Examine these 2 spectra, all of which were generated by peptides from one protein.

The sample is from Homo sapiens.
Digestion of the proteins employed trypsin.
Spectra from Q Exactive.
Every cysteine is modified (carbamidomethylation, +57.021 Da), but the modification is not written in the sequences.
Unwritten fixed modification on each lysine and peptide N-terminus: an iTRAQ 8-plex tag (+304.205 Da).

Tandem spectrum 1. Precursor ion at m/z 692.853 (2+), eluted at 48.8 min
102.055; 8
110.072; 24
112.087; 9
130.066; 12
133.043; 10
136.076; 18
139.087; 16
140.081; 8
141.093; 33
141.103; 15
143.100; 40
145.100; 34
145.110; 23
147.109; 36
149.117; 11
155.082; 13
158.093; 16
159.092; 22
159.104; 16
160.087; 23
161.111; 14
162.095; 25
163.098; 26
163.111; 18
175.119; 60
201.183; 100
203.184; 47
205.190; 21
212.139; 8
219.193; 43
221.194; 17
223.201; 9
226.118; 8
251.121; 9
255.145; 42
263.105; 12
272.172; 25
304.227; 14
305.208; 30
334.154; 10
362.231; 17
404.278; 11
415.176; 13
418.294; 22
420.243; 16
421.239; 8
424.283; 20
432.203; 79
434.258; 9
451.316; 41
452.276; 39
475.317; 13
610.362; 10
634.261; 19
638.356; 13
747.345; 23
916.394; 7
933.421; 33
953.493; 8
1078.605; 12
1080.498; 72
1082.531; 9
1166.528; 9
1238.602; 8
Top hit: FWLSDCPR (0.99)
Assignments:
112.087,immonium R-NH3
133.043,immonium C(cam)
158.093,y1-NH3
159.092,immonium W
175.119,y1
255.145,y2-NH3
272.172,y2
415.176,y3-NH3
424.283,a1
432.203,y3
452.276,b1
610.362,a2
634.261,y5
638.356,b2
747.345,y6
916.394,y7-NH3
933.421,y7
953.493,b5

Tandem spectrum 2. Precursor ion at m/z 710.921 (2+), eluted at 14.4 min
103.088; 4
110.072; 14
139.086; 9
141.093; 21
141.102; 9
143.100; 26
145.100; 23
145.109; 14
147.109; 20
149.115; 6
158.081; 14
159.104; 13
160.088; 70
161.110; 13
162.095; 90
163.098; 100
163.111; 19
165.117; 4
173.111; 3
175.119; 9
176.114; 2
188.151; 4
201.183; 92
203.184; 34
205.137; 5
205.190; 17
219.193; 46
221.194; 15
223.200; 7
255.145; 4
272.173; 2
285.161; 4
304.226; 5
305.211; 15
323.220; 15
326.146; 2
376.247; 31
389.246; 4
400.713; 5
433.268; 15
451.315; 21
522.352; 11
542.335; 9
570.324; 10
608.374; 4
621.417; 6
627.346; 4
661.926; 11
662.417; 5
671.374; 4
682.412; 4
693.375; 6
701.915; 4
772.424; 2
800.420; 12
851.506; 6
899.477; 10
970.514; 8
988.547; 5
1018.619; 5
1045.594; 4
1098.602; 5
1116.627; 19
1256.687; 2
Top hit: AGHTEVAK (0.99)
Assignments:
110.072,immonium H
305.211,intact tag
376.247,b1
400.713,b5^2+
433.268,b2
451.315,y1
522.352,y2
542.335,a3
570.324,b3
621.417,y3
671.374,b4
701.915,p-H2O^2+
772.424,a5
800.420,b5
851.506,y5
899.477,b6
970.514,b7
1045.594,y7

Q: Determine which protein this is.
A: Ankyrin-1 (ANK1, P16157).